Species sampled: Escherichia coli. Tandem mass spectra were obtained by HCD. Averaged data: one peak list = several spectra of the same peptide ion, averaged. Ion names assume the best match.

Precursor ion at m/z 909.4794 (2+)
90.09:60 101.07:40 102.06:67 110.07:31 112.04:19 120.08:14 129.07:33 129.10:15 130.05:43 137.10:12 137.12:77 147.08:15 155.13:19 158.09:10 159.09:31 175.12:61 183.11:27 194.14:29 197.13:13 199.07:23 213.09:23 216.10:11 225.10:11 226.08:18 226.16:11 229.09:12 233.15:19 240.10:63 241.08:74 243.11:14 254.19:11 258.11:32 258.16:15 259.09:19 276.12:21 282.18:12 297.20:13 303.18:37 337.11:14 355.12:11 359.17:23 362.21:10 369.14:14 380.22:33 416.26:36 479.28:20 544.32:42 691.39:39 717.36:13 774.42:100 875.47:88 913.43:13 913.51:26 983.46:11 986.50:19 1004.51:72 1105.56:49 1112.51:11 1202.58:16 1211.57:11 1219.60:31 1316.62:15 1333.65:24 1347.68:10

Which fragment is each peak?
y1 +K[+8.0142] = 155.13, y2 +A = 226.16, y3 +A = 297.20, y9 = 983.46, y10 +E = 1112.51, y11 +V = 1211.57, b2 +GK[+8.0142] = 194.14, b3 +W = 380.22, b4 +V = 479.28, y1-H2O = 137.12, b3-H2O = 362.21, immonium E = 102.06, immonium W = 159.09

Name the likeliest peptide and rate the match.
GK[+8.0142]WVKVEGWENAEAAK[+8.0142] - very high

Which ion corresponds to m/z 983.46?
m/z: 983.46 | Ion: y9 | Description: the last 9 residues (GWENAEAAK), charge 1+

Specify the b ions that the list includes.
b2, b3 and b4.